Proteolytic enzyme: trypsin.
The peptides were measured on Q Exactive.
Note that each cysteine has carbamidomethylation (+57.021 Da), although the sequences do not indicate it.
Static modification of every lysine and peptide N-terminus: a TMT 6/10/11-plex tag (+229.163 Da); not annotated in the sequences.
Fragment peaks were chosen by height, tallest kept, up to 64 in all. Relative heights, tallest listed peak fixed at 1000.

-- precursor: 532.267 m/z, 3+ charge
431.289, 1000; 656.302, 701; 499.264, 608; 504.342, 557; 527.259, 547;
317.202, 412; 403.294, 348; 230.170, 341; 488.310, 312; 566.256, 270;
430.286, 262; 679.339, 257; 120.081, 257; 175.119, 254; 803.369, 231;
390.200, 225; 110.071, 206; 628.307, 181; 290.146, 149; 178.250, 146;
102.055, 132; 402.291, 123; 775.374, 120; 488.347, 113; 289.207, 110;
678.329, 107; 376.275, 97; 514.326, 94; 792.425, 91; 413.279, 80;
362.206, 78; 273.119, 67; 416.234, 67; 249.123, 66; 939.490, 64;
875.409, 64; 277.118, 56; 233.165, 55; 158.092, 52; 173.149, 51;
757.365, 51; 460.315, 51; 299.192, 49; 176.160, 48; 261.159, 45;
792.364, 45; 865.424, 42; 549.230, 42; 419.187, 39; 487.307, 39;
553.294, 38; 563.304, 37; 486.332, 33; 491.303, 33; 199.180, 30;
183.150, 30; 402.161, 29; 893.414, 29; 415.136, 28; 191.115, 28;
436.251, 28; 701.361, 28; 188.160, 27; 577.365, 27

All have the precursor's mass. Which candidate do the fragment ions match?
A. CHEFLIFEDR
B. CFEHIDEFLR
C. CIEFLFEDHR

Option A. Looking at matched b and y ions, we get 11 for A, 5 for B and 2 for C.

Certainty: 0.99
Fragment annotation:
102.055	immonium E
110.071	immonium H
120.081	immonium F
158.092	y1-NH3
175.119	y1
230.170	whole tag
233.165	FL-CO internal
249.123	EF-CO internal
261.159	FL internal
273.119	y2-NH3
277.118	EF internal
290.146	y2
362.206	a1
390.200	b1
402.161	y3-NH3
419.187	y3
499.264	a2
527.259	b2
549.230	y4-NH3
566.256	y4
628.307	a3
656.302	b3
679.339	y5
775.374	a4
792.425	y6
803.369	b4
939.490	y7